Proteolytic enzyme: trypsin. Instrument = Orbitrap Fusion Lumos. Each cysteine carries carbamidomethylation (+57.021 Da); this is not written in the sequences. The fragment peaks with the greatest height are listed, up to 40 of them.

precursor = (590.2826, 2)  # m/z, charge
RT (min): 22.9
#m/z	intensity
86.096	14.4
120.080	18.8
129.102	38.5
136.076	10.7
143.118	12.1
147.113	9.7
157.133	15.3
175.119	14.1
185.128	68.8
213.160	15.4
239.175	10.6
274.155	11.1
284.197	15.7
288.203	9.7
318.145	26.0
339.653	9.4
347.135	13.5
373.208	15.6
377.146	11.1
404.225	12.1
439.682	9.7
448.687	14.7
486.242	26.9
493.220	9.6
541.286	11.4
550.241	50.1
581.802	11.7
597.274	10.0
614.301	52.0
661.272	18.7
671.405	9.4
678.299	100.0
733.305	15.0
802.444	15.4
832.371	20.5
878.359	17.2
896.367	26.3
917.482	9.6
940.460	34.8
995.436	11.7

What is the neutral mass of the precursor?
The m/z less the proton mass (1.00728), all multiplied by 2, is 1178.551 Da.

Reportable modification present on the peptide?
Yes, the peptide bears dioxidation on W4 and oxidation on M9.

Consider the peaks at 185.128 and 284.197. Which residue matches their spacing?
The distance between the peaks is 99.069, which fits the residue mass of valine (V), 99.068.

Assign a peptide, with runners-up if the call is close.
LAVW[Dioxidation]QGGNM[Oxidation]R
Assignment confidence: 0.90

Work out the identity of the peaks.
175.119 is y1 | 493.220 is y4 | 550.241 is y5 | 678.299 is y6 | 339.653 is y6^2 | 896.367 is y7 | 448.687 is y7^2 | 995.436 is y8 | 185.128 is b2 | 284.197 is b3 | 486.242 is y5-CH4SO | 614.301 is y6-CH4SO | 661.272 is y6-NH3 | 832.371 is y7-CH4SO | 157.133 is a2 | 318.145 is internal-VW[Dioxidation] | 347.135 is internal-W[Dioxidation]Q | 86.096 is L/I immonium

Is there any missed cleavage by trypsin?
Missed sites: 0.

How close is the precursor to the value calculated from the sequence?
theoretical_mz=590.2824; error=+0.3 ppm.